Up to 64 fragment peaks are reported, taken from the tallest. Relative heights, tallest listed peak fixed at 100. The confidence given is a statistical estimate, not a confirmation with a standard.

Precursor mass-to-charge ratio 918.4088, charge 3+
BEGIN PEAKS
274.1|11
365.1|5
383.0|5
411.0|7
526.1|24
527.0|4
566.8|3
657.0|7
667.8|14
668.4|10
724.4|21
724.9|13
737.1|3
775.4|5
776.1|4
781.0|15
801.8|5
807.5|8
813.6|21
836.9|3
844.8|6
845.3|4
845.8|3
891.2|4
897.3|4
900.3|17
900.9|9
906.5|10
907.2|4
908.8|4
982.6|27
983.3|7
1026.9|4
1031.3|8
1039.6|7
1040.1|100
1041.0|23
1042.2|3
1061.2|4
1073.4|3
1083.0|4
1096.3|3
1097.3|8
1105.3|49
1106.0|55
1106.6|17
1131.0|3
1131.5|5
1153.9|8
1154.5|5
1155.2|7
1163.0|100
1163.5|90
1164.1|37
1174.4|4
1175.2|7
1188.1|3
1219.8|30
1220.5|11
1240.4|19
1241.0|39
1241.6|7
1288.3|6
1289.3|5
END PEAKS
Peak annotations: 274.1 y2, 526.1 b5-H2O, 527.0 b5-H2O iso1, 566.8 y9 2+, 667.8 y11 2+, 724.4 y12 2+, 775.4 y6, 781.0 y13 2+, 813.6 y20 3+, 900.3 y15-H2O 2+ or y15-NH3 2+, 982.6 y16 2+, 1031.3 y17-H2O 2+ or y17-NH3 2+, 1040.1 y17 2+, 1106.0 y18 2+, 1163.0 y19 2+, 1219.8 y20 2+, 1241.0 b21 2+
Peptide: EGEIDMDM[Oxidation]QQILSDEEVEEKDVR
Confidence: 99%
Lower-ranked matches: n/a
Mods: oxidation on M8
Chemical formula: C111H181N29O48S2
Calculated monoisotopic mass: 2752.2055 Da
Matched intensity: 51%
Backbone bonds with an ion: 11 of 22
Protein match: Ferredoxin (fdx, P00216)
Protein positions: 78-100
Measured neutral mass: 2752.205 Da
Residues the ladder does not order: E1-E3, M8-Q10, S13-D14, E15-V17, E18-D21, V22-R23

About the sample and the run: The study's record names Halobacterium salinarum and Homo sapiens. The study monitors systematic precursor mass shifts in high-resolution LC-MS/MS proteomics data, using tryptic digests of Halobacterium salinarum NRC-1 lysates, including a gas vesicle-depleted lysate, and human lung adenocarcinoma cell line lysates. This run is a gas vesicle-depleted lysate of H. salinarum NRC-1. Conditions of this sample: strain: NRC-1; material: gas vesicle-depleted cell lysate; medium: complex Halobacterium medium with trace metals (CM+). Digestion enzyme: trypsin. The fragmentation method was CID, and the measurements were made on LTQ Orbitrap. The fragment scans are low resolution (about ±0.5 m/z).